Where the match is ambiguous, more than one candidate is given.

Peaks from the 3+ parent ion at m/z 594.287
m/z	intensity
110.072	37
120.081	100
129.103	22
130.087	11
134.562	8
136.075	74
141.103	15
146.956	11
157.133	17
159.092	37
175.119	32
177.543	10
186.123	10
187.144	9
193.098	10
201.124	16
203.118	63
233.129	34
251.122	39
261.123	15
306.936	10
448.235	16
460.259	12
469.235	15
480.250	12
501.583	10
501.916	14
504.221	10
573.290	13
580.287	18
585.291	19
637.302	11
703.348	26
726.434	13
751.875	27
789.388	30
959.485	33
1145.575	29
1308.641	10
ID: FMPPYWGLGFHLC(+57.02)R
P(correct): 99%
PTMs: carbamidomethylation on C13
Calculated monoisotopic mass: 1779.8378 Da
Protein match: Lysosomal alpha-glucosidase (GAA, P10253)
Protein's organism: Homo sapiens
Cleavage: one end was not made by the enzyme
Order taken from the database: F1-M2, G7-L8, G9-F10, L12-C13
Peak assignments: imm. H = 110.072, imm. F = 120.081, imm. Y = 136.075, imm. W = 159.092, y1 = 175.119, internal-PY-28 = 233.129, a2 = 251.122, internal-PY = 261.123, y3 = 448.235, y11^3+ = 469.235, y8^2+ = 480.250, y12^3+ = 501.583, y12^3+ isotope = 501.916, y9^2+ = 573.290, y4 = 585.291, y11^2+ = 703.348, y12^2+ = 751.875, y6 = 789.388, y8 = 959.485, y9 = 1145.575, y10 = 1308.641

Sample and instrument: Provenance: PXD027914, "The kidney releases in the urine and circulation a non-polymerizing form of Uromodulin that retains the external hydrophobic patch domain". Sample from Homo sapiens. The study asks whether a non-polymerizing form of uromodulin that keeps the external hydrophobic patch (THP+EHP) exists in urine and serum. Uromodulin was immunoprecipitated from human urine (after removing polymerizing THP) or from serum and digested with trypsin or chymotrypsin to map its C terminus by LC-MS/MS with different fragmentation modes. Conditions of this sample: material: urine; method: Orbitrap Exploris 480, FAIMS 3 compensation voltages, 180 min gradient. The digesting enzyme was trypsin. For these spectra the fragmentation method was HCD.